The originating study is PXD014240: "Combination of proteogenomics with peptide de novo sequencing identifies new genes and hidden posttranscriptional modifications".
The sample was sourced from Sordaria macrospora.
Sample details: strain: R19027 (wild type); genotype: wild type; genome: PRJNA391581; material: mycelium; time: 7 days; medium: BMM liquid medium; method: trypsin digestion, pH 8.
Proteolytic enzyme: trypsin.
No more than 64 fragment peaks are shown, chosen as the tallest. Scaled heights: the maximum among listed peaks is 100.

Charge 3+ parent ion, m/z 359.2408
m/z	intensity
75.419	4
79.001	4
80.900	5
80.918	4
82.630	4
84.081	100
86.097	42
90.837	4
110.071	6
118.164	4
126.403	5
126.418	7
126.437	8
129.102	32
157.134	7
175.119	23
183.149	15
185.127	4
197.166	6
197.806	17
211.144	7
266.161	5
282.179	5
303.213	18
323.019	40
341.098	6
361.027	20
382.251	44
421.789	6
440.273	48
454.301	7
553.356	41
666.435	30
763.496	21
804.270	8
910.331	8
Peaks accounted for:
ion	m/z
imm K-NH3	84.081
imm L/I	86.097
imm H	110.071
internal LA-CO	157.134
y1	175.119
internal PL-CO	183.149
internal LA	185.127
internal PL	211.144
internal HK	266.161
internal LAP	282.179
y2	303.213
y6++	382.251
y3	440.273
y4	553.356
y5	666.435
y6	763.496
Putative IDs:
1) KLAPLLHKR - confident, 99%
Modifications: none | Calculated monoisotopic mass: 1074.7026 Da | Backbone bonds with an ion: 6 of 8 | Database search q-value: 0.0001 | Source protein: NIPSNAP domain-containing protein (SMACR_09107, A0A8S8ZKG7) | Location: 203-211 | Protein's organism: Sordaria macrospora | Precursor neutral mass: 1074.701 Da